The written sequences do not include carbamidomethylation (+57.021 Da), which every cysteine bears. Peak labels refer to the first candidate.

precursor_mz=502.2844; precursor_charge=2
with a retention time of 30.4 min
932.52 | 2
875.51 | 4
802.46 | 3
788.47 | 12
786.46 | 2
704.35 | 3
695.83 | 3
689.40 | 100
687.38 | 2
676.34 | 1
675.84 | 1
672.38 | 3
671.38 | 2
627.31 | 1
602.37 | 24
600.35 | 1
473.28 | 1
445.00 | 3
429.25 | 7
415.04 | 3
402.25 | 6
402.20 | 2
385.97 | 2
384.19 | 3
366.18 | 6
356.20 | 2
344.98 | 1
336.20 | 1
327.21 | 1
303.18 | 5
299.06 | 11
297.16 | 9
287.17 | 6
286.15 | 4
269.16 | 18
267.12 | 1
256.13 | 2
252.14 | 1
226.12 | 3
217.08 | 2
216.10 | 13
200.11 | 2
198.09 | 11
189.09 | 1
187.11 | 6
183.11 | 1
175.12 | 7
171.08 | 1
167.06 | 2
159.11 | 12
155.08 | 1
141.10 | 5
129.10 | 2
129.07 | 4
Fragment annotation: b2 = 129.07; int(SV-CO) = 159.11; y1 = 175.12; int(SV) = 187.11; b3-H2O = 198.09; b3 = 216.10; y2-NH3 = 286.15; b4-H2O = 297.16; y2 = 303.18; y6-H2O 2+ = 336.20; b5-H2O = 384.19; b5 = 402.20; y3 = 402.25; y8-H2O 2+ = 429.25; y5 = 602.37; y6-NH3 = 672.38; y6 = 689.40; y7 = 788.47; y8 = 875.51; y9 = 932.52
Possible identities: {"AGSVSVTVQR": "99%"}
Formula: C41H74N14O15
Precursor error: +8.4 ppm
Intensity explained: 71%
Bonds covered: 8 of 9
Source protein: Extracellular matrix organizing protein FRAS1 (FRAS1, Q86XX4)
Protein's organism: Homo sapiens
Neutral mass: 1002.554 Da
Order not fixed by the main ion series: V6-T7

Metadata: The sample derives from Homo sapiens. Protease: trypsin. Fragmentation: HCD.